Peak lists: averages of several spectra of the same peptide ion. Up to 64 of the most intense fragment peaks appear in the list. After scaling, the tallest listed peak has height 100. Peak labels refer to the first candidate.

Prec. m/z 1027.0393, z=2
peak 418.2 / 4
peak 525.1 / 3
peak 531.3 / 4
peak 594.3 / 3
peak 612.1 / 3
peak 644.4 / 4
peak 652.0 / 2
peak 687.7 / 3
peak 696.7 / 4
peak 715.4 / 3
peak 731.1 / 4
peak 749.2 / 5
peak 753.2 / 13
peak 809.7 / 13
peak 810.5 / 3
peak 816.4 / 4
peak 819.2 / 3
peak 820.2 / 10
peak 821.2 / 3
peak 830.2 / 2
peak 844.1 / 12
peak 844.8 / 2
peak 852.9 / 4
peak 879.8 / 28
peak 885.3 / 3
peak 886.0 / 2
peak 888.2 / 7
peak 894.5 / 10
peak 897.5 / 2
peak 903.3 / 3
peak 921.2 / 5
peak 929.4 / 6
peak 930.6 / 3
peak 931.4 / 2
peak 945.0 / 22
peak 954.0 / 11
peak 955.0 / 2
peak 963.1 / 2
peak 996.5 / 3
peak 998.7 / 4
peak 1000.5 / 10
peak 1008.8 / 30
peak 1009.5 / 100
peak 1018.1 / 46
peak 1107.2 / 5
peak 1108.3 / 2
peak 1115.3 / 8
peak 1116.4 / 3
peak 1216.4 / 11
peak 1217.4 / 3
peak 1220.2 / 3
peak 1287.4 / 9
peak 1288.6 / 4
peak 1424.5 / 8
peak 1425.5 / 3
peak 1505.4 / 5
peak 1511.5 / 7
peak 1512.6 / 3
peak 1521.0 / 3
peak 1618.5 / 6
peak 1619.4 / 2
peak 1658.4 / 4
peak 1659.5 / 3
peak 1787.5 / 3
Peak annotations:
- y8+, 816.4
- y9+, 929.4
- y11+, 1115.3
- y12+, 1216.4
- y13+, 1287.4
- y14+, 1424.5
- y15+, 1511.5
- y17++, 894.5
- b4-NH3+, 525.1
- b5-NH3+, 612.1
- b6-NH3+, 749.2
- b7-H2O+, 819.2
- b7-NH3+, 820.2
- b8-NH3+, 921.2
- b10-NH3+, 1107.2
- b11-NH3+, 1220.2
- b14-NH3+, 1505.4
- b15-NH3+, 1618.5
- b18++ or y18-H2O++, 954.0
- parent-H2O++, 1018.1
- b7-NH3+ isotope, 821.2
- y9+ isotope, 930.6
- b10-NH3+ isotope, 1108.3
- y11+ isotope, 1116.4
- y12+ isotope, 1217.4
- y13+ isotope, 1288.6
- y14+ isotope, 1425.5
- y15+ isotope, 1512.6
- b15-NH3+ isotope, 1619.4
Candidate: QHEFSHATGELTALLSAIK
Confidence in the match: 99%
Modifications: none
Elemental formula: C91H145N25O29
Monoisotopic mass: 2052.0640 Da
Matched intensity: 38%
Backbone bonds with an ion: 8 of 18
Order taken from the database: Q1-H2, E3-F4, G9-E10, T12-K19

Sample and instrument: The specimen is from Escherichia coli. MS/MS fragmentation: CID. The fragment scans are low resolution (about ±0.5 m/z).